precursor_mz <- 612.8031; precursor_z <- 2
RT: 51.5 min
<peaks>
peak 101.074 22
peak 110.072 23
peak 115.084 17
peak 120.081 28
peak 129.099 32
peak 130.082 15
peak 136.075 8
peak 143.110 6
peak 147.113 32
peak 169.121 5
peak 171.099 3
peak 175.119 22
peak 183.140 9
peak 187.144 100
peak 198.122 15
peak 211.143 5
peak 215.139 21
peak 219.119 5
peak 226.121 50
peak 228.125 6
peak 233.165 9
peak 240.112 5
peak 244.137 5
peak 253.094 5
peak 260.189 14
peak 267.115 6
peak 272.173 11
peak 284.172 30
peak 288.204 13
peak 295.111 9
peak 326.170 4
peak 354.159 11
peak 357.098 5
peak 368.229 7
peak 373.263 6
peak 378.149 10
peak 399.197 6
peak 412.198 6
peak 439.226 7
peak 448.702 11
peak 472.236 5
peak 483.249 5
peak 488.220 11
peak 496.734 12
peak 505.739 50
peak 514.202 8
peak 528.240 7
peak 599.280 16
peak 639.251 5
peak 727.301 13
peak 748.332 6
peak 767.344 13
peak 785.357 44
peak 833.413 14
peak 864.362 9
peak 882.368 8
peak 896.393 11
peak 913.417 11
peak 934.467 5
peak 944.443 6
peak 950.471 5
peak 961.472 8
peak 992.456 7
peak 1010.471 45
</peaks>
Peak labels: y1 +K (147.113), y2 +H (284.172), y3 +D (399.197), y4 +E (528.240), y5 +A (599.280), y6 +W (785.357), y7 +Q (913.417), y8 +P (1010.471), y8++ (505.739), b2 +TL (215.139), y6-H2O (767.344), y7-NH3 (896.393), y7-NH3++ (448.702), y8-H2O (992.456), y8-H2O++ (496.734), a2 (187.144), int. LP (211.143), int. PQ (226.121), int. DH (253.094), int. PQW (412.198), int. PQWAED (727.301), imm(H) (110.072)
Rank 1: TLPQWAEDHK - 99%
Modifications: none
Matched intensity: 56%
Bonds covered: 8 of 9
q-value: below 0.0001
Organism: Gallus gallus
Neutral mass: 1223.592 Da
Residues the ladder does not order: T1-L2

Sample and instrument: Biological source: Gallus gallus. The sample: strain: specific-pathogen-free White Leghorn; material: spleen; time: 4 days post-infection. The enzyme used for digestion was trypsin. Spectrometer: Q Exactive.